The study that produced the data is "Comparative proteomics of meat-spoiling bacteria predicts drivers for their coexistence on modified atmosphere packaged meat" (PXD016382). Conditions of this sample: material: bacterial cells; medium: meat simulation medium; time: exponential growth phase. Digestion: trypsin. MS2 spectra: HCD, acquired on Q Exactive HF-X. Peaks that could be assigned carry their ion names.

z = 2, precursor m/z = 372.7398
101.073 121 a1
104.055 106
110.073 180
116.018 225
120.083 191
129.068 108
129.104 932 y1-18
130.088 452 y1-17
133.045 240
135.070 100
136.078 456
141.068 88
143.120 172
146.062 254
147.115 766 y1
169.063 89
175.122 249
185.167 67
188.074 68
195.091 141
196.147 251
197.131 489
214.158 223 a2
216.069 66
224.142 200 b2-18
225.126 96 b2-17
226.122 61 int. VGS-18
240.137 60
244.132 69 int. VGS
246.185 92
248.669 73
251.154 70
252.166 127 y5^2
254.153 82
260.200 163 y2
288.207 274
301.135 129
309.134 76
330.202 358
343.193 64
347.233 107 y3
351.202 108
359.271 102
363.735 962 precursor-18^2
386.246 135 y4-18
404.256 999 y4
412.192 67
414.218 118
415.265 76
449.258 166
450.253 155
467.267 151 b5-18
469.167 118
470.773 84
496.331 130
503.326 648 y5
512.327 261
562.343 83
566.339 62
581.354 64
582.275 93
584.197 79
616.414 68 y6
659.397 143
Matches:
#1 QLVGSLK: 0.99
Modified residues: none
Formula: C33H61N9O10
Calculated monoisotopic mass: 743.4541 Da
Matched intensity: 48%
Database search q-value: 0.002
Source protein: Type III restriction-modification system DNA endonuclease res (hsdR, A0A1Z5AXF8)
Residues: 391-397
Taxon: Carnobacterium maltaromaticum